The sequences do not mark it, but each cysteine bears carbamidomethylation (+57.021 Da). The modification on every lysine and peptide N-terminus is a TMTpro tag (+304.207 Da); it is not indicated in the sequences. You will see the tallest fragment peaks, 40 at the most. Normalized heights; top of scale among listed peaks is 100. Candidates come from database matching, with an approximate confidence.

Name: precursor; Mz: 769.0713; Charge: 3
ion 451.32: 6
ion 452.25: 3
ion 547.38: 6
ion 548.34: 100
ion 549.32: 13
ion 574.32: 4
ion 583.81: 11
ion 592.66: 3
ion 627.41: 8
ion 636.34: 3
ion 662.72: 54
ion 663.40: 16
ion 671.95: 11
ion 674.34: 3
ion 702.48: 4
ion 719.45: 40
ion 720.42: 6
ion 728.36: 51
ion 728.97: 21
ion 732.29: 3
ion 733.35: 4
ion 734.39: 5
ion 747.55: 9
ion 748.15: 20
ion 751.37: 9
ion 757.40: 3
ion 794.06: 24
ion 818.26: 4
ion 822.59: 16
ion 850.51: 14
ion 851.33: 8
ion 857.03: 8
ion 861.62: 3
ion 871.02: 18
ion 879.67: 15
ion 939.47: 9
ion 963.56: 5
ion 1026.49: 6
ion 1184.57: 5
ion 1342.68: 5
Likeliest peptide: DSFGDLSSASAIMGNPK (very strong, 99%)
Formula: C87[13C]14H163N21[15N]4O33S | Monoisotopic mass: 2304.1917 Da | Share of listed intensity explained: 74% | Backbone bonds with an ion: 9 of 16 | Precursor neutral mass: 2304.192 Da | Stretches of unproven order: D1-L6, S8-A9, S10-A11
Annotation: y2 = 548.34; b11-H2O 2+ = 662.72; b12 2+ = 728.36; y4 = 719.45; b13 2+ = 794.06; b14 2+ = 822.59; b15 2+ = 879.67; y5 = 850.51; y2 M+1 = 549.32; b9-H2O 2+ = 583.81; b11 2+ = 671.95; b6 = 939.47; b10-H2O 2+ = 627.41; y5 M+1 = 851.33; y1 = 451.32; b7 = 1026.49; y4 M+1 = 720.42; b11 = 1342.68; b9 = 1184.57; y6 = 963.56; y4-NH3 = 702.48

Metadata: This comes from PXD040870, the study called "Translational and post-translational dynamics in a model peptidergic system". Biological source: Rattus norvegicus. Digestion of the proteins employed trypsin. For these measurements the instrument was Orbitrap Fusion Lumos and fragmentation was done by CID. Fragment masses are of low resolution, good to about 0.5 m/z.